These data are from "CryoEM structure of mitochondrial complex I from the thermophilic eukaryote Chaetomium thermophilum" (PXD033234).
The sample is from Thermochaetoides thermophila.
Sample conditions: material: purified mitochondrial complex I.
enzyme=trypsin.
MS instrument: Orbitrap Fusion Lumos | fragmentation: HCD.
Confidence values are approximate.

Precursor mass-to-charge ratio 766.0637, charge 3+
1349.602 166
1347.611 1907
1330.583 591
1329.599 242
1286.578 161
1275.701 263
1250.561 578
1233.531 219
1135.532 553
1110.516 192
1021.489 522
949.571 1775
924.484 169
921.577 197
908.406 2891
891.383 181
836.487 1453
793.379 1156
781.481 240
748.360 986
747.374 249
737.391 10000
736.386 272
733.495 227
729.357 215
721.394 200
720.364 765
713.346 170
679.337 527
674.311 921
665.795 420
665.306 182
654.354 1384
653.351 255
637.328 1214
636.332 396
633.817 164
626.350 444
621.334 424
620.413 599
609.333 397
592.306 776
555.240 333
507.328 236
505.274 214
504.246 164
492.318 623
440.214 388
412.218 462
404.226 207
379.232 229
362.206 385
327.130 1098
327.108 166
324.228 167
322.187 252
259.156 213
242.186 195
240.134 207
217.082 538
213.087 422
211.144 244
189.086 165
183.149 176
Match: SELKPAPILPDNIDNSSTTQR, probability 99%
Mods: none; Molecular formula: C97H162N28O36; Monoisotopic mass: 2295.1707 Da; Error: -0.6 ppm; Matched intensity: 51%; Bond coverage: 14 of 20; Organism: Chaetomium thermophilum; Measured neutral mass: 2295.169 Da
Marked peaks: [(183.149, "PI-28 internal"), (189.086, "a2"), (211.144, "PI internal"), (213.087, "PD internal"), (217.082, "b2"), (242.186, "LK internal"), (324.228, "PIL internal"), (327.130, "PDN internal"), (362.206, "b7^2"), (379.232, "PAPI internal"), (404.226, "y3"), (440.214, "LPDN internal"), (492.318, "PAPIL internal"), (505.274, "y4"), (555.240, "PDNID internal"), (592.306, "y5"), (626.350, "b6"), (665.306, "y12-18^2"), (665.795, "y12-17^2"), (674.311, "y12^2"), (679.337, "y6"), (793.379, "y7"), (836.487, "b8"), (891.383, "y8-17"), (908.406, "y8"), (921.577, "a9"), (949.571, "b9"), (1021.489, "y9"), (1135.532, "y10"), (1233.531, "y11-17"), (1250.561, "y11"), (1275.701, "b12"), (1329.599, "y12-18"), (1330.583, "y12-17"), (1347.611, "y12")]